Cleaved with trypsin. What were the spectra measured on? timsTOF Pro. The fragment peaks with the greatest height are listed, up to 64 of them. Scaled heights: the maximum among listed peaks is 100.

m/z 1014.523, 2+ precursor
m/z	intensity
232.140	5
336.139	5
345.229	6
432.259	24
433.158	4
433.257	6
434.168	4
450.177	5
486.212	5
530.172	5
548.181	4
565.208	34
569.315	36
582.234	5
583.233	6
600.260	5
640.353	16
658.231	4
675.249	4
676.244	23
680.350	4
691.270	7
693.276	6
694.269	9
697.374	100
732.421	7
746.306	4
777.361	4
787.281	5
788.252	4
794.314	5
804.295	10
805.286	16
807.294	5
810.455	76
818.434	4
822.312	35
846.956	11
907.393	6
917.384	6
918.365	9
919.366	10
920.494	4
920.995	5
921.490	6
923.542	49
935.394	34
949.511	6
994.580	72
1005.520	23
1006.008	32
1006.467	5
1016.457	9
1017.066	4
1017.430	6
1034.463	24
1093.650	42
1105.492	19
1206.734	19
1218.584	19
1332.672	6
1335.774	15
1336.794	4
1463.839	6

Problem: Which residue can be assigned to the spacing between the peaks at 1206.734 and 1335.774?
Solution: Observed difference: 129.040. Matching residue: glutamate (E). Residue mass: 129.043.

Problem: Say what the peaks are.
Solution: {"y2": 232.140, "y3": 345.229, "y4": 432.259, "y5": 569.315, "y6": 640.353, "y7": 697.374, "y8": 810.455, "y9": 923.542, "y10": 994.580, "y11": 1093.650, "y12": 1206.734, "y13": 1335.774, "y14": 1463.839, "y14^2": 732.421, "y16^2": 846.956, "y17^2": 920.494, "b3": 336.139, "b4": 450.177, "b5": 565.208, "b7": 822.312, "b8": 935.394, "b9": 1034.463, "b10": 1105.492, "b11": 1218.584, "y7-NH3": 680.350, "b4-NH3": 433.158, "b5-NH3": 548.181, "b6-NH3": 676.244, "b7-H2O": 804.295, "b7-NH3": 805.286, "b8-H2O": 917.384, "b8-NH3": 918.365, "b9-H2O": 1016.457, "b9-NH3": 1017.430, "a7": 794.314, "a8": 907.393, "a9": 1006.467, "p-H2O^2": 1005.520, "p-NH3^2": 1006.008, "int(GFND)": 434.168, "b8-NH3 iso1": 919.366, "y17^2 iso1": 920.995, "y17^2 iso2": 921.490}

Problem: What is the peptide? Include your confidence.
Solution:
- MGFNDQEIVALIGAHSLGR: 99%

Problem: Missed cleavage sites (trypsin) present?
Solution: None present.